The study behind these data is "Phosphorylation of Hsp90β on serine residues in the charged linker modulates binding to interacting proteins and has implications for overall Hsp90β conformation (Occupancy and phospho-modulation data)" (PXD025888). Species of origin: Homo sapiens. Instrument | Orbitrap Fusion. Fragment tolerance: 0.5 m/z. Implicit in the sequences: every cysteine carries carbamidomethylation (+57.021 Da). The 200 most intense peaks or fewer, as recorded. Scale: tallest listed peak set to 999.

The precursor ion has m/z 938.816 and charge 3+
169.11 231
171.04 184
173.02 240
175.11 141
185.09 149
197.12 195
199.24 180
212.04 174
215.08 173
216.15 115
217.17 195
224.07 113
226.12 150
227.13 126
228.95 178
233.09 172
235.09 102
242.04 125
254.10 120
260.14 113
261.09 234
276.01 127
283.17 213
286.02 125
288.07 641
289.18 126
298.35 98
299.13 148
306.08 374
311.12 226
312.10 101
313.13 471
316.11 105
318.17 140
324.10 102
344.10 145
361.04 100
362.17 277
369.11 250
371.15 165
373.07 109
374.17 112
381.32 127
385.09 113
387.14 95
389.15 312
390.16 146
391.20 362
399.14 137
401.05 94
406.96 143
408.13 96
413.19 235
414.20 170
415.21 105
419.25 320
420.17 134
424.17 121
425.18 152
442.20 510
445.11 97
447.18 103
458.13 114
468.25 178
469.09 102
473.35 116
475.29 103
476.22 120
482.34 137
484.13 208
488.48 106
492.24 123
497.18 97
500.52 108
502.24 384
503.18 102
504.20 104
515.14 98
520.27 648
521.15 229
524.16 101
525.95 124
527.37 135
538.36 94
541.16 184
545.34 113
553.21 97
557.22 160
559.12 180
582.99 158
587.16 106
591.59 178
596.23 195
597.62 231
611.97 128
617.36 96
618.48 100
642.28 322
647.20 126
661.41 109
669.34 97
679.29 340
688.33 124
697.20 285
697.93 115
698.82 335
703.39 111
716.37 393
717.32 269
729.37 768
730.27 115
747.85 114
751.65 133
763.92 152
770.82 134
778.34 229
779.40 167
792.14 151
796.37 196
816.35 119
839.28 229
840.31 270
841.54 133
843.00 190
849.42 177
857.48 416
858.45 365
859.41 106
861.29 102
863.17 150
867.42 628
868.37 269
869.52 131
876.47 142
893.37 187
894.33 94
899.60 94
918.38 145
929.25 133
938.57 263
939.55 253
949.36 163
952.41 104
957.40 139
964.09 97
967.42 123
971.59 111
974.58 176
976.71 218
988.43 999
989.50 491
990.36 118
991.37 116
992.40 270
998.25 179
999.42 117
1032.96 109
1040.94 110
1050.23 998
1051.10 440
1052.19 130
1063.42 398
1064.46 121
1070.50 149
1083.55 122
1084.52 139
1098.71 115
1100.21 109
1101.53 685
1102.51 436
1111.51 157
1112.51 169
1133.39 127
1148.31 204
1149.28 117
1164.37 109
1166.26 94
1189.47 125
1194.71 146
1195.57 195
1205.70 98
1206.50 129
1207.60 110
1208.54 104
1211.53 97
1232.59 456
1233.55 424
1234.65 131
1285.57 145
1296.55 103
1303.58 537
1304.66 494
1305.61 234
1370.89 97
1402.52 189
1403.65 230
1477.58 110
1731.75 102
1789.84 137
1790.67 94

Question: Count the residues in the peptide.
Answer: The peptide is 28 residues long.

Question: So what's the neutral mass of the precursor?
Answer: The m/z less the proton mass (1.00728), all multiplied by 3, is 2813.426 Da.

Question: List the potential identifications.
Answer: ASFITPVPGGVGPMTVAMLMQSTVESAK(+8)
How sure: 0.99

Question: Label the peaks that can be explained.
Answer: y2 at 226.12, b3-H2O at 288.07, b3 at 306.08, y3 at 313.13, a4 at 391.20, b4 at 419.25, y4-H2O at 424.17, y4-NH3 at 425.18, y4 at 442.20, b5-H2O at 502.24, b5-H2O isotope at 503.18, b5 at 520.27, b5 isotope at 521.15, b6 at 617.36, y6 at 642.28, b7 at 716.37, y7 at 729.37, y7 isotope at 730.27, y8 or b18++ at 857.48, y9 at 988.43, y9 isotope at 989.50, y21++ at 1050.23, b12 at 1083.55, y10-NH3 at 1084.52, y10 at 1101.53, y10 isotope at 1102.51, y23++ at 1148.31, y11 at 1232.59, y11 isotope at 1233.55, y12-H2O at 1285.57, y12 at 1303.58, y12 isotope at 1304.66, y16 at 1731.75

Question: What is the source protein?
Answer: C-1-tetrahydrofolate synthase, cytoplasmic (MTHFD1, P11586), residues 265 to 292.

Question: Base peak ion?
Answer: The peak at m/z 988.43 comes from y9, that is, the last 9 residues (MQSTVESAK), charge 1+.